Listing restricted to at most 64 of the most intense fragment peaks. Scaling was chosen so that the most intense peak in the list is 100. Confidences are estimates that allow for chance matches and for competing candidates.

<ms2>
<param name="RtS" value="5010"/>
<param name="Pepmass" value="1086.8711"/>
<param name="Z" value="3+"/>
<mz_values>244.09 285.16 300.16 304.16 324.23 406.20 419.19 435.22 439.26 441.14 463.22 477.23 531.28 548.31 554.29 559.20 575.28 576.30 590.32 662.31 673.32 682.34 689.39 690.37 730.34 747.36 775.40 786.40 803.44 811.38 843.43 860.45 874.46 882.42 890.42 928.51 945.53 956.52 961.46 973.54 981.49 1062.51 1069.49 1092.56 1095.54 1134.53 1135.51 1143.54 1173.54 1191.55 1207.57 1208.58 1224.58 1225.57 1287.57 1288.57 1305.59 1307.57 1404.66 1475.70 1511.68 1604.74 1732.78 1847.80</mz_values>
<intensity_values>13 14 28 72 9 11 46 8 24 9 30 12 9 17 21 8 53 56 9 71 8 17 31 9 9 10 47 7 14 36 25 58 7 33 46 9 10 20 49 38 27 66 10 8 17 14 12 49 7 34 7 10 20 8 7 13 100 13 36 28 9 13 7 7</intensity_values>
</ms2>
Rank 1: AVEYLINGIPLLDDQEAVNETADLSGVDER
Estimated confidence: firm, 99%
Mods: none
Elemental formula: C140H224N36O53
Explained intensity: 76%
Backbone bonds with an ion: 20 of 29
From protein: UV excision repair protein RAD23 (PSYICH_LOCUS12371, A0A9P0D8S6)
Location: 175-204
Organism: Psylliodes chrysocephalus
Peak assignments: y12 = 1305.59; y2 = 304.16; y6 = 662.31; y10 = 1062.51; b8 = 860.45; b5 = 576.30; y5 = 575.28; y21(2+) = 1143.54; y9 = 961.46; y7 = 775.40; y3 = 419.19; y8 = 890.42; b9 = 973.54; y13 = 1404.66; y11 = 1191.55; b6 = 689.39; b4 = 463.22; y14 = 1475.70; b3 = 300.16; b8-NH3 = 843.43; int PLLD = 439.26; b9-NH3 = 956.52; a5 = 548.31; int PLLDDQ = 682.34; int ING = 285.16; y21-H2O(2+) = 1134.53; b7 = 803.44; y15 = 1604.74; int DQ = 244.09; y12-NH3 = 1288.57; int EYL = 406.20; int IPL = 324.23; a4 = 435.22; b7-NH3 = 786.40; y11-H2O = 1173.54

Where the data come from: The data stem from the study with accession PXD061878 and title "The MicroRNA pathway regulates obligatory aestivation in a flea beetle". Source organism: Psylliodes chrysocephalus. Protease used: trypsin. Acquisition: HCD on Q Exactive.